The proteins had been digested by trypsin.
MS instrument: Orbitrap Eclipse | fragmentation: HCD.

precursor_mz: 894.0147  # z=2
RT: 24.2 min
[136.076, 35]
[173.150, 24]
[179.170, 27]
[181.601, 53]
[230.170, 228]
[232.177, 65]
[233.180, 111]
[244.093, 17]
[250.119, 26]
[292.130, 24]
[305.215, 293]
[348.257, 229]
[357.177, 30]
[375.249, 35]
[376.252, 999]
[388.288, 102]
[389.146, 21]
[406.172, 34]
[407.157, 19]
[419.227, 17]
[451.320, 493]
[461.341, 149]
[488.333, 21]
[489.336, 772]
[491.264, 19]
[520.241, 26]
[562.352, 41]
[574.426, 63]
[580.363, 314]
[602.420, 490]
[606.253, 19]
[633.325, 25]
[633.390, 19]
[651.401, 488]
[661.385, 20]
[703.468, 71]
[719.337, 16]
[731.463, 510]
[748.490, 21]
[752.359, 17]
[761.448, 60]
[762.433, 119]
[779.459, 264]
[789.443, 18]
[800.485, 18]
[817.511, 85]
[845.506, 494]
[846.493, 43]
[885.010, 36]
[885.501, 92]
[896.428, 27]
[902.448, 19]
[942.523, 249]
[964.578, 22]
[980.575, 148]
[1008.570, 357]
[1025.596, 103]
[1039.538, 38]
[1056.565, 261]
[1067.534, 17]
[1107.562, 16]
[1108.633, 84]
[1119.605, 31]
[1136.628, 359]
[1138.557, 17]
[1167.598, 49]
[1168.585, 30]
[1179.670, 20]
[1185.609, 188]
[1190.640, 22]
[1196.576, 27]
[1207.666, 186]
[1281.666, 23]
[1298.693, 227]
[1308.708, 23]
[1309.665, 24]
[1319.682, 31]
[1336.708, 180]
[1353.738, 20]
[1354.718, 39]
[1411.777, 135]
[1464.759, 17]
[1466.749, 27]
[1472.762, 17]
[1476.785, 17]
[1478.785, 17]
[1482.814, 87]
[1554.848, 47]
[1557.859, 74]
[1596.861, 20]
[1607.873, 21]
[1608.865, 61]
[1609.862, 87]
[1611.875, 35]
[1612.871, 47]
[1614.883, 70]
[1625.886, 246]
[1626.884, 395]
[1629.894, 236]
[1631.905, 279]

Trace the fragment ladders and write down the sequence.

Charge 2+ and m/z 894.0147 put the neutral mass of the precursor at 1786.015 Da.

Reading from the C-terminal end, the y series starts at water plus a proton (19.018):
y1 451.320: +432.302 = K(+304.21)
y2 580.363: +129.043 = E
y3 651.401: +71.038 = A
y4 779.459: +128.058 = Q
y5 942.523: +163.064 = Y
y6 1056.565: +114.042 = N
y7 1185.609: +129.044 = E
y8 1298.693: +113.084 = L/I
y9 1411.777: +113.084 = L/I
Remainder from the last y ion to MH+: 375.25 = A with the terminal +304.21

The b series goes from the N-terminus, and its starting value is a proton (1.007):
b1 376.252: +375.245 = A with the terminal +304.21
b2 489.336: +113.084 = L/I
b3 602.420: +113.084 = L/I
b4 731.463: +129.043 = E
b5 845.506: +114.043 = N
b6 1008.570: +163.064 = Y
b7 1136.628: +128.058 = Q
b8 1207.666: +71.038 = A
b9 1336.708: +129.042 = E
Final b -> MH+ less water: 432.30 = K(+304.21)

Assigned peptide (+304.21)-AILENYQAEK(+304.21), theoretical mass 1786.012 Da. Caveat: nothing in these steps tells L from I.

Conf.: high, 99%
Peak identities:
y1 +K(+304.21): 451.320
y2 +E: 580.363
y3 +A: 651.401
y4 +Q: 779.459
y5 +Y: 942.523
y6 +N: 1056.565
y7 +E: 1185.609
y8 +L: 1298.693
y9 +I: 1411.777
b1 +(+304.21)-A: 376.252
b2 +I: 489.336
b3 +L: 602.420
b4 +E: 731.463
b5 +N: 845.506
b6 +Y: 1008.570
b7 +Q: 1136.628
b8 +A: 1207.666
b9 +E: 1336.708
y2-H2O: 562.352
y3-H2O: 633.390
y4-H2O: 761.448
y4-NH3: 762.433
y6-NH3: 1039.538
y7-H2O: 1167.598
y7-NH3: 1168.585
y8-NH3: 1281.666
b7-NH3: 1119.605
b8-NH3: 1190.640
b9-NH3: 1319.682
a1: 348.257
a2: 461.341
a3: 574.426
a4: 703.468
a5: 817.511
a6: 980.575
a7: 1108.633
a8: 1179.670
a9: 1308.708
precursor-H2O(2+): 885.010
precursor-NH3(2+): 885.501
internal EN: 244.093
internal YQ: 292.130
internal LEN: 357.177
internal ENY-H2O: 389.146
internal NYQ: 406.172
internal ENY: 407.157
internal LENY: 520.241
immonium Y: 136.076
tag ion: 305.215